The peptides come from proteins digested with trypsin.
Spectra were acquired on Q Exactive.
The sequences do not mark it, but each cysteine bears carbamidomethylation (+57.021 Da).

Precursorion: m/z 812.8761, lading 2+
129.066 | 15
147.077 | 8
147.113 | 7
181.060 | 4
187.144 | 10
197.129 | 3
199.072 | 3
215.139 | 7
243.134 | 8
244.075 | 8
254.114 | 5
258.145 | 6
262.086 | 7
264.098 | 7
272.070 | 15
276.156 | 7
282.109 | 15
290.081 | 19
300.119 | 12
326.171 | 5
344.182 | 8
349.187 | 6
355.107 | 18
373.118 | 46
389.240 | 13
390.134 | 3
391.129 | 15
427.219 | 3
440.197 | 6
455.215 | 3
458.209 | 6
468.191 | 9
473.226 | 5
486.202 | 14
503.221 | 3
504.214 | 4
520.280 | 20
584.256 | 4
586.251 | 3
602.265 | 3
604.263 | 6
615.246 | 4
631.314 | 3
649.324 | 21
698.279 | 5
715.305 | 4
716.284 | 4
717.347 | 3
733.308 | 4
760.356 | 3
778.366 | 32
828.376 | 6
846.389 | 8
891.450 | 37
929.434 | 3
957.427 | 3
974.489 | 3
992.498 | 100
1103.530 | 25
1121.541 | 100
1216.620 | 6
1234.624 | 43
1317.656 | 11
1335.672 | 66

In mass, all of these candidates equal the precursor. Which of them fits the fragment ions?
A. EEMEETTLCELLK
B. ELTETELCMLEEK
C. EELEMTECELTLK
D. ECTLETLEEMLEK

ECTLETLEEMLEK, candidate D.

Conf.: 99%
Assignments: 147.113 is y1 | 276.156 is y2 | 389.240 is y3 | 520.280 is y4 | 649.324 is y5 | 778.366 is y6 | 891.450 is y7 | 992.498 is y8 | 1121.541 is y9 | 1234.624 is y10 | 1335.672 is y11 | 290.081 is b2 | 391.129 is b3 | 504.214 is b4 | 258.145 is y2-H2O | 631.314 is y5-H2O | 760.356 is y6-H2O | 974.489 is y8-H2O | 1103.530 is y9-H2O | 1216.620 is y10-H2O | 1317.656 is y11-H2O | 272.070 is b2-H2O | 373.118 is b3-H2O | 486.202 is b4-H2O | 615.246 is b5-H2O | 262.086 is a2 | 187.144 is int TL-CO | 197.129 is int TL-H2O | 215.139 is int TL | 243.134 is int LE | 326.171 is int TLE-H2O | 344.182 is int TLE | 390.134 is int EEM | 473.226 is int ETLE | 503.221 is int LEEM